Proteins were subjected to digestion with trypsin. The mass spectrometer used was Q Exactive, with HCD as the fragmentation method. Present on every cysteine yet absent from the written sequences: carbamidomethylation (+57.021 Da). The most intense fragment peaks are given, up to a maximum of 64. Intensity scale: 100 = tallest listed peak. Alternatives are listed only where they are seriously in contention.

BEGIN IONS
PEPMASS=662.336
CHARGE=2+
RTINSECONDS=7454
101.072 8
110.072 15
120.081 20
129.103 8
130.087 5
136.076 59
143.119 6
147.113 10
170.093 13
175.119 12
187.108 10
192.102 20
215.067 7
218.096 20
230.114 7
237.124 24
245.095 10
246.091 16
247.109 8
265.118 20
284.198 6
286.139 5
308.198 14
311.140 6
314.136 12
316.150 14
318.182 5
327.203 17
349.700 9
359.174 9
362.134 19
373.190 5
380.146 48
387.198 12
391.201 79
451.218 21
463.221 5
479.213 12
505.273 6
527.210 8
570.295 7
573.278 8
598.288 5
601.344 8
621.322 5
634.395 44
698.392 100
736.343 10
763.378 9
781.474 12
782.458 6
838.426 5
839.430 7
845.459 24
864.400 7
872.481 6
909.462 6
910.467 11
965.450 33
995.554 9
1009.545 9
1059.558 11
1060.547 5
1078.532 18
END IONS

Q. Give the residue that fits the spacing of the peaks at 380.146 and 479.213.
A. They sit 99.067 apart, and that matches valine (V) (residue mass 99.068).

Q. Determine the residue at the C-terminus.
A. Residue: lysine (K).

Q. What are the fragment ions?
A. 147.113 [y1 +K], 391.201 [y3 +PM[+15.9949]], 601.344 [y5 +PI], 698.392 [y6 +P], 349.700 [y6 2+], 845.459 [y7 +F], 1059.558 [y9 +DV], 265.118 [b2 +YT], 380.146 [b3 +D], 479.213 [b4 +V], 129.103 [y1-H2O], 130.087 [y1-NH3], 327.203 [y3-CH4SO], 373.190 [y3-H2O], 634.395 [y6-CH4SO], 995.554 [y9-CH4SO], 247.109 [b2-H2O], 362.134 [b3-H2O], 237.124 [a2], 451.218 [a4], 245.095 [int(PM[+15.9949])], 308.198 [int(PPI)], 316.150 [int(TDV)], 463.221 [int(TDVF)], 120.081 [imm F], 136.076 [imm Y]

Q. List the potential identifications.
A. YTDVFPPIPM[+15.9949]K - high